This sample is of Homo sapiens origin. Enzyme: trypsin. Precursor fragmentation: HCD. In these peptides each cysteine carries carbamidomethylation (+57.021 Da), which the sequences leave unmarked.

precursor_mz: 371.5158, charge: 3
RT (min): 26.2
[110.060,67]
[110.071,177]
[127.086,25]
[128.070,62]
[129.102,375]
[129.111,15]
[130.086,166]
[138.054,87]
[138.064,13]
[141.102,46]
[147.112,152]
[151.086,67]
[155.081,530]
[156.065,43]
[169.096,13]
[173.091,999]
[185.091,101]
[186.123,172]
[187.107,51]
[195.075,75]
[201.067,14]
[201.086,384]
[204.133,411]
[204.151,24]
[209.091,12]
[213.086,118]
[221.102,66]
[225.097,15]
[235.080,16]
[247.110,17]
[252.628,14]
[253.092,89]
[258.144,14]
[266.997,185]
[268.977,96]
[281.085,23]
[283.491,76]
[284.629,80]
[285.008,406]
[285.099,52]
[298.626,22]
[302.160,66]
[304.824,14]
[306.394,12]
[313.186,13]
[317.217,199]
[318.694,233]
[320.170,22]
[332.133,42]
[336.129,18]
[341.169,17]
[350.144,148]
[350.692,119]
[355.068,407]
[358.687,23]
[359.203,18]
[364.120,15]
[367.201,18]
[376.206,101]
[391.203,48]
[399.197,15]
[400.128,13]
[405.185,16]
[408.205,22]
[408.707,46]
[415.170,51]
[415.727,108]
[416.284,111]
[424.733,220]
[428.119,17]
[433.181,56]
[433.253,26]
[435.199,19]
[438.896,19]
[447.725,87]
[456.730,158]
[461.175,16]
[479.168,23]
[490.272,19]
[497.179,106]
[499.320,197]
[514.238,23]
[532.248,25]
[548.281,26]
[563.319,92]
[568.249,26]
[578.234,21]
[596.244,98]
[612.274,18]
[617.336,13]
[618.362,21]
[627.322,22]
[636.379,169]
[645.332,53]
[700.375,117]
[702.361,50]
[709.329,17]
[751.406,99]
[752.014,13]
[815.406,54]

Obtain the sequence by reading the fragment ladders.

Precursor m/z = 371.5158, charge = 3+, neutral mass = 1111.526 Da.

The y ladder begins at 19.018 (water plus a proton) and is read from the C-terminus:
y1 147.112: +128.094 = K
y2 204.133: +57.021 = G
y3 317.217: +113.084 = L/I
y4 416.284: +99.067 = V
y5 563.319: +147.035 = M(+15.99)
y6 700.375: +137.056 = H
y7 815.406: +115.031 = D
Step from the final y ion to the whole peptide (MH+): 297.13 = a gap, left open

Reading, N- to C-terminus: [297.13]DHM(+15.99)VLGK (unresolved stretches are given as masses). Read L as L or I.

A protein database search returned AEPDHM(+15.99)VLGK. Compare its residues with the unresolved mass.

Gap 297.13 -> AEP (297.132)
Total: 1111.533 Da calculated, 1111.526 Da from the precursor.

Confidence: near certain
Fragment assignments: 110.071 is immonium H, 129.102 is y1-H2O+, 130.086 is y1-NH3+, 147.112 is y1+, 173.091 is a2+, 186.123 is y2-H2O+, 187.107 is y2-NH3+, 201.086 is b2+, 204.133 is y2+, 304.824 is y8+++, 317.217 is y3+, 318.694 is y6-CH4SO++, 350.144 is int. PDH, 350.692 is y6++, 376.206 is y7-CH4SO++, 399.197 is y7-H2O++, 400.128 is int. DHM(+15.99), 408.205 is y7++, 416.284 is y4+, 424.733 is y8-CH4SO++, 447.725 is y8-H2O++, 456.730 is y8++, 497.179 is int. PDHM(+15.99), 499.320 is y5-CH4SO+, 563.319 is y5+, 596.244 is int. PDHM(+15.99)V, 636.379 is y6-CH4SO+, 700.375 is y6+, 709.329 is int. PDHM(+15.99)VL, 751.406 is y7-CH4SO+, 815.406 is y7+